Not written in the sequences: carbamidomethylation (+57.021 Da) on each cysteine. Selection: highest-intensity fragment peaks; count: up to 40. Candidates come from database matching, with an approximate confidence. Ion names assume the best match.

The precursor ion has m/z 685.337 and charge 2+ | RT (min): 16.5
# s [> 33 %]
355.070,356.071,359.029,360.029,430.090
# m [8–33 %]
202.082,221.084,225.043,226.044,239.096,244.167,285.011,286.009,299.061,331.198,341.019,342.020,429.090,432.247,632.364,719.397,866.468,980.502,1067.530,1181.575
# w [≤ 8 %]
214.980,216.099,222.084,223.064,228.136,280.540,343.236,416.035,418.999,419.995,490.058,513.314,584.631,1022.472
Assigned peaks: y2 +PK 244.167, y3 +S 331.198, y4 +T 432.247, y5 +K[+72.0211] 632.364, y6 +S 719.397, y7 +F 866.468, y8 +N 980.502, y9 +S 1067.530, y10 +N 1181.575
Candidate peptides:
1. STNSNFSK[+72.0211]TSPK	90%
PTMs: lactylation on K8 | Theoretical neutral mass: 1368.6521 Da | Intensity explained: 19% | Cleavages seen: 9 of 11 | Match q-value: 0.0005 | Taxon: Homo sapiens | Measured neutral mass: 1368.659 Da | Residues the ladder does not order: S1-T2, P11-K12

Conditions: This one is from Homo sapiens. The sample: strain: HepG2; material: cells; health: hepatoblastoma; genotype: SIRT1 knockout; extract: lysine lactylation peptide enrichment (pan anti-Kla). Enzymatic digestion was performed using trypsin. Instrument: Q Exactive HF; fragmentation: HCD.